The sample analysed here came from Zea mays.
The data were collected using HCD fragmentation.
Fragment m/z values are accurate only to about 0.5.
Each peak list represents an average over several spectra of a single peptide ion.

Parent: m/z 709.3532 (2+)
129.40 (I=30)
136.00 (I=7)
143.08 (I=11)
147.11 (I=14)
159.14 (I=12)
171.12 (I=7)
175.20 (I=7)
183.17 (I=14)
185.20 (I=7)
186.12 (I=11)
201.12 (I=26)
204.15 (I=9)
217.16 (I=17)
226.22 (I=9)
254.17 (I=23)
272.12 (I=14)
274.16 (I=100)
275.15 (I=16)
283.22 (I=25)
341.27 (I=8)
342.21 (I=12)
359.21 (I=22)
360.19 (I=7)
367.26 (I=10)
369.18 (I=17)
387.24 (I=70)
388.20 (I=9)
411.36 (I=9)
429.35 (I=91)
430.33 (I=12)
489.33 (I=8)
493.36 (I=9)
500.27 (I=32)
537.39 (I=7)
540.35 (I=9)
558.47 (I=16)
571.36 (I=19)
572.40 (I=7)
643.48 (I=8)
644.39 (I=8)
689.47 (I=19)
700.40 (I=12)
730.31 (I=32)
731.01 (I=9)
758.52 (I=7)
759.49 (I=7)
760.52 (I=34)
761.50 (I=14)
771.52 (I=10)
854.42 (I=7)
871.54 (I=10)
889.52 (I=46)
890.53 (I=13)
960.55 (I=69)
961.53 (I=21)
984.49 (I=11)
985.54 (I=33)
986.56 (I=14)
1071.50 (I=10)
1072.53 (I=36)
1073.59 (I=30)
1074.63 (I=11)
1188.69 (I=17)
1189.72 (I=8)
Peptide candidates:
* ASADLAEAMEPGKK: very high, 99%
Chemical formula: C59H100N16O22S | Monoisotopic mass: 1416.6919 Da | Explained intensity: 38% | Backbone bonds with an ion: 10 of 13 | Order not shown by the fragments: A1-S2, P11-K13
Marked peaks:
147.11  y1
429.35  y4
558.47  y5
689.47  y6
760.52  y7
889.52  y8
960.55  y9
1073.59  y10
537.39  y10++
1188.69  y11
159.14  b2
411.36  y4-H2O
540.35  y5-H2O
871.54  y8-H2O
700.40  p-H2O++
761.50  y7 iso1
890.53  y8 iso1
961.53  y9 iso1
1074.63  y10 iso1
1189.72  y11 iso1